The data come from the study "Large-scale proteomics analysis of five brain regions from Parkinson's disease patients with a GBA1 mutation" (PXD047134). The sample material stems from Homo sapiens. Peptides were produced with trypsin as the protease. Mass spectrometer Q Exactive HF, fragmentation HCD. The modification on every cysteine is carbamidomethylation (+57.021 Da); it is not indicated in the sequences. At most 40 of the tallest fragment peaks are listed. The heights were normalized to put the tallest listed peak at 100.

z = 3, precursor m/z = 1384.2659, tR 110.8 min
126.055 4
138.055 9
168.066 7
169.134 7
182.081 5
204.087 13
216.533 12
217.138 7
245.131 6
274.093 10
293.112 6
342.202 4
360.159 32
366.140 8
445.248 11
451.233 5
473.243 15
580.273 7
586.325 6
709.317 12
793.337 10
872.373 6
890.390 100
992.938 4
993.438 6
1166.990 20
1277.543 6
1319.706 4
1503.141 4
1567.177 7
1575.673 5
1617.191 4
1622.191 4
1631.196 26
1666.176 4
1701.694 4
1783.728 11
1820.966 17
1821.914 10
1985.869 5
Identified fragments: y1 (182.081), a2 (217.138), b2 (245.131), y2-H2O (293.112), internal DIL (342.202), b3 (360.159), a4 (445.248), internal QQPP (451.233), b4 (473.243), internal PPQQE (580.273), b5 (586.325), internal PPQQEE (709.317), y6 (793.337), y7-H2O (872.373), y7 (890.390), b17^2+ (992.938), b17^2+ isotope (993.438), b26^2+ (1503.141), b27^2+ (1567.177), b28-H2O^2+ (1622.191), b28^2+ (1631.196), y28^2+ (1666.176), y29^2+ (1701.694)
Interpretation: LMDILYASEEHEGHTEEPEAEEQAHEQQPPQQEEY
How sure: 0.90
Theoretical neutral mass: 4149.7658 Da
Explained intensity: 66%
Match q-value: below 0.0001
Organism: Homo sapiens
Observed mass: 4149.776 Da
Order taken from the database: L1-M2, S8-E17, P18-E26, P30-E34